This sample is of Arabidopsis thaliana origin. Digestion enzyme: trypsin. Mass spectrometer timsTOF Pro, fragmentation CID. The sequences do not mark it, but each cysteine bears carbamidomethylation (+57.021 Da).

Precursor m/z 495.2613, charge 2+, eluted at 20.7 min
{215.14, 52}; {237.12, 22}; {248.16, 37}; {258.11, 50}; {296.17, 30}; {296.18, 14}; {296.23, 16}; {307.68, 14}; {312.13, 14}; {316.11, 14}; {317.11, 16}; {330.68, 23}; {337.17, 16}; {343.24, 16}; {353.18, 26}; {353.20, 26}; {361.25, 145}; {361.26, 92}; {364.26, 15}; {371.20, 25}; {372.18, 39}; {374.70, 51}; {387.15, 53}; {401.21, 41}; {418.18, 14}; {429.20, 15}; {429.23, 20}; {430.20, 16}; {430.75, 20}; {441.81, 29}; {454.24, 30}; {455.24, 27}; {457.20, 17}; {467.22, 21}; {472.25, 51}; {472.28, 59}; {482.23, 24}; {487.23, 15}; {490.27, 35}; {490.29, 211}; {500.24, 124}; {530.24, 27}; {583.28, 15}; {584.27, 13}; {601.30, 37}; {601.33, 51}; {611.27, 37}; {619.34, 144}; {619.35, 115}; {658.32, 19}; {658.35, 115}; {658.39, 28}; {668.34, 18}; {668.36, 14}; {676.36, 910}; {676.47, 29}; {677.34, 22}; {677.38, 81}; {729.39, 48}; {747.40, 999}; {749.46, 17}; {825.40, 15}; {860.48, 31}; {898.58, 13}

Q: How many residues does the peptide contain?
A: 9 amino acid residues.

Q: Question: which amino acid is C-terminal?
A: It is lysine (K).

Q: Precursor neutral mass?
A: Evaluating 2 × (m/z − 1.00728) gives 988.508 Da.

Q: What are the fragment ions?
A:
248.16	y2
361.25	y3
490.29	y4
619.34	y5
676.36	y6
747.40	y7
860.48	y8
430.75	y8 2+
371.20	b4
500.24	b5
472.28	y4-H2O
601.33	y5-H2O
658.35	y6-H2O
729.39	y7-H2O
296.17	b3-H2O
353.18	b4-H2O
482.23	b5-H2O
611.27	b6-H2O
215.14	a2
472.25	a5
258.11	int(AGE)
372.18	int(EEL)
429.20	int(GEEL)

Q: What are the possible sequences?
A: ELAGEELTK
Estimated confidence: 99%

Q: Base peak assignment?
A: The peak at m/z 747.40 is y7: the last 7 residues (AGEELTK), charge 1+.